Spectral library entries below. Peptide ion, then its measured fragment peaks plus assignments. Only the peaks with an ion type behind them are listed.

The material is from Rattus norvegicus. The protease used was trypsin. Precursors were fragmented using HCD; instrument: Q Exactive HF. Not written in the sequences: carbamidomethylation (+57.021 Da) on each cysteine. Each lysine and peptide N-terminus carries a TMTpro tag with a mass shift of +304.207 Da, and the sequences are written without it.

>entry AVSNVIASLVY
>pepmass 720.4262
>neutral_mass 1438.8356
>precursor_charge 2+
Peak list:
- 136.076: 72 <imm(Y)>
- 159.076: 19 <int. AS>
- 173.129: 37 <int. SL-28>
- 182.081: 31 <y1>
- 184.072: 21 <int. SN-18>
- 185.129: 27 <int. IA>
- 185.165: 42 <int. VI-28>
- 201.123: 45 <int. SL>
- 202.082: 26 <int. SN>
- 213.160: 23 <int. VI>
- 254.150: 145 <int. IAS-18>
- 272.160: 28 <int. IAS>
- 281.149: 26 <y2>
- 305.214: 55 <tag ion>
- 348.256: 18 <a1>
- 376.251: 133 <b1>
- 447.325: 16 <a2>
- 475.320: 176 <b2>
- 544.341: 52 <b3-18>
- 562.352: 90 <b3>
- 648.402: 26 <a4>
- 658.385: 65 <b4-18>
- 676.395: 999 <b4>
- 747.469: 108 <a5>
- 757.452: 14 <b5-18>
- 775.463: 849 <b5>
- 888.547: 64 <b6>
- 959.583: 21 <b7>
- 1028.606: 98 <b8-18>
//
Certainty: 99%

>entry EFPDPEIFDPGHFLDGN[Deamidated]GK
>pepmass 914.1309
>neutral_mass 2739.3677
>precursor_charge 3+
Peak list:
- 120.081: 225 <imm(F)>
- 167.093: 115 <int. GH-28>
- 195.088: 94 <int. GH>
- 199.108: 93 <int. PE-28>
- 213.087: 143 <int. PD>
- 227.103: 356 <int. PE>
- 257.140: 165 <int. HF-28>
- 285.135: 177 <int. HF>
- 292.140: 393 <int. PGH>
- 305.214: 220 <tag ion>
- 340.187: 118 <int. PEI>
- 342.156: 68 <int. GHF>
- 406.262: 129 <a1>
- 434.257: 755 <b1>
- 439.183: 97 <int. PDPE>
- 439.209: 229 <int. PGHF>
- 451.320: 306 <y1>
- 508.342: 897 <y2>
- 552.294: 98 <int. PGHFL>
- 553.331: 194 <a2>
- 581.326: 584 <b2>
- 596.818: 76 <y8^2>
- 602.283: 129 <int. PEIFD>
- 623.368: 147 <y3>
- 667.320: 157 <int. PGHFLD>
- 673.855: 84 <y10^2>
- 680.391: 590 <y4>
- 793.406: 999 <b4>
- 795.417: 253 <y5>
- 908.502: 194 <y6>
- 1019.501: 293 <b6>
- 1055.570: 136 <y7>
- 1394.682: 99 <b9>
//
Certainty: 99%

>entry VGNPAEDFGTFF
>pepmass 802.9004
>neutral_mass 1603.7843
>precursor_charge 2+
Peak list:
- 120.081: 999 <imm(F)>
- 166.086: 42 <y1>
- 298.140: 58 <int. PAE>
- 305.214: 158 <tag ion>
- 313.155: 77 <y2>
- 376.288: 69 <a1>
- 404.283: 180 <b1>
- 413.167: 146 <int. PAED>
- 461.305: 88 <b2>
- 547.353: 60 <a3>
- 575.347: 860 <b3>
- 743.437: 64 <b5>
- 872.480: 51 <b6>
- 987.507: 125 <b7>
- 988.510: 141 <b7+i>
//
Certainty: 99%

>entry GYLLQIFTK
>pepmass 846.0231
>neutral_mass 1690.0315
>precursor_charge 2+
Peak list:
- 120.081: 495 <imm(F)>
- 136.076: 312 <imm(Y)>
- 242.150: 136 <int. LQ>
- 305.214: 572 <tag ion>
- 355.234: 87 <int. LLQ>
- 362.236: 537 <b1>
- 451.320: 925 <y1>
- 497.304: 404 <a2>
- 525.299: 999 <b2>
- 552.367: 397 <y2>
- 610.388: 271 <a3>
- 638.383: 974 <b3>
- 699.436: 375 <y3>
- 751.467: 654 <b4>
- 812.520: 147 <y4>
- 851.530: 146 <a5>
- 879.517: 774 <b5>
- 923.551: 60 <y5-17>
//
Certainty: 99%

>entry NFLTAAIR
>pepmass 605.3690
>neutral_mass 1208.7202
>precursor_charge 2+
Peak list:
- 120.081: 424 <imm(F)>
- 158.093: 183 <y1-17>
- 175.119: 999 <y1>
- 271.177: 110 <y2-17>
- 288.203: 99 <y2>
- 305.215: 465 <tag ion>
- 359.240: 71 <y3>
- 419.258: 244 <b1>
- 531.326: 84 <y5>
- 538.331: 74 <a2>
- 566.327: 293 <b2>
- 644.409: 71 <y6>
- 679.410: 141 <b3>
- 762.449: 125 <b4-18>
- 780.458: 111 <b4>
- 791.477: 73 <y7>
- 851.497: 121 <b5>
- 922.533: 70 <b6>
//
Certainty: 99%

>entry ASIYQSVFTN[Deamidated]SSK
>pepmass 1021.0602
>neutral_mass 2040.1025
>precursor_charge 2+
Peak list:
- 120.081: 384 <imm(F)>
- 136.076: 178 <imm(Y)>
- 201.124: 95 <int. SI>
- 216.098: 70 <int. QS>
- 292.129: 111 <int. YQ>
- 305.215: 936 <tag ion>
- 348.257: 332 <a1>
- 376.252: 931 <b1>
- 435.289: 135 <a2>
- 445.273: 144 <b2-18>
- 451.320: 937 <y1>
- 463.284: 999 <b2>
- 538.353: 298 <y2>
- 548.373: 413 <a3>
- 558.357: 186 <b3-18>
- 576.368: 781 <b3>
- 625.385: 927 <y3>
- 711.435: 152 <a4>
- 722.407: 166 <y4-18>
- 739.432: 367 <b4>
- 740.410: 384 <y4>
- 839.493: 84 <a5>
- 841.459: 166 <y5>
- 867.491: 418 <b5>
- 936.511: 267 <b6-18>
- 954.523: 228 <b6>
- 988.525: 267 <y6>
- 1035.579: 141 <b7-18>
- 1053.584: 71 <b7>
//
Certainty: 99%